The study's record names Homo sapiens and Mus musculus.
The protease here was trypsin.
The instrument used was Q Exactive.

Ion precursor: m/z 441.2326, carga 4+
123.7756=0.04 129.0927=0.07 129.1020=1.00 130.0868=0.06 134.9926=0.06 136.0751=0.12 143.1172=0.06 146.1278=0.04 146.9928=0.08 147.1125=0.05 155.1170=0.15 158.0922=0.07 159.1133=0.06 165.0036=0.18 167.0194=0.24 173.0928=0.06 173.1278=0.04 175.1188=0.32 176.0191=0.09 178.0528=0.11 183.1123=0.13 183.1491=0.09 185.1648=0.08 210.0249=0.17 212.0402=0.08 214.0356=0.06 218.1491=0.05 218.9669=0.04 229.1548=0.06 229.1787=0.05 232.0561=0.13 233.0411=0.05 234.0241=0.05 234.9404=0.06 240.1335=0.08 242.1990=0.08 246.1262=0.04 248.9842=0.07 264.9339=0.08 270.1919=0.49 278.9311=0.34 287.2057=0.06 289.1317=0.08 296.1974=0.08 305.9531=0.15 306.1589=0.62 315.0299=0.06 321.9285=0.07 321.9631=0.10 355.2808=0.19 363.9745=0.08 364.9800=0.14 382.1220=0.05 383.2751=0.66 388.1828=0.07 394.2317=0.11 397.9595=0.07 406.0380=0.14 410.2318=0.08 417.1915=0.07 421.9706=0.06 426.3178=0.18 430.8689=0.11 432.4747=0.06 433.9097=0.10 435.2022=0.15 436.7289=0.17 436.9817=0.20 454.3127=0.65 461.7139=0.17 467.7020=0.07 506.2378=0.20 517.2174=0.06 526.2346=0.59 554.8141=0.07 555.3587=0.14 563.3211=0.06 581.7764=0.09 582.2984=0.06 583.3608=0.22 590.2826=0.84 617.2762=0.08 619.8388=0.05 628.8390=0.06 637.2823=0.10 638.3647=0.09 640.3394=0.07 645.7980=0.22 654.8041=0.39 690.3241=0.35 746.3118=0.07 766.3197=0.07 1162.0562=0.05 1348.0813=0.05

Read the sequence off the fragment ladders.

The uncharged mass of the precursor at m/z 441.2326 (4+) is 1760.901 Da.

y series, reading in from the C-terminus, initial value water plus a proton (19.018):
y1 175.1188: +156.1010 = R
y2 306.1589: +131.0401 = M
y3 435.2022: +129.0433 = E
y4 506.2378: +71.0356 = A
y5 637.2823: +131.0445 = M
y6 766.3197: +129.0374 = E
End of the y ladder to MH+: 995.59 = a gap of unknown composition

b fragments, read from the N-terminus, starting with one proton (1.007):
b2 270.1919: +269.1846 = a gap consistent with L/I + R
b3 383.2751: +113.0832 = L/I
b4 454.3127: +71.0376 = A
b5 583.3608: +129.0481 = E

Between the cleavages of b 583.3608 and y 766.3197, by the precursor mass: 413.24 = a gap of unknown composition

Reading, N- to C-terminus: [269.1846 Da]LAE[413.24 Da]EMAEMR (unresolved stretches are given as masses). Leu and Ile weigh the same, so both are written L.

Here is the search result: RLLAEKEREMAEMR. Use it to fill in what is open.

RL weighs 269.185, for the gap of 269.1846.
KER weighs 413.239, for the gap of 413.24.
Peptide mass: 1760.903 Da (calculated).

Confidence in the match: 0.99
Peak assignments:
y1	175.1188
y2	306.1589
y3	435.2022
y4	506.2378
y5	637.2823
y6	766.3197
y7++	461.7139
y8++	526.2346
y9++	590.2826
y10++	654.8041
y11++	690.3241
b2	270.1919
b3	383.2751
b4	454.3127
b5	583.3608
b9++	563.3211
b10++	628.8390
y1-NH3	158.0922
y2-NH3	289.1317
y3-H2O	417.1915
y10-H2O++	645.7980
b10-H2O++	619.8388
a2	242.1990
a3	355.2808
a4	426.3178
a5	555.3587
parent-H2O++++	436.7289
parent-H2O++++ isotope	436.9817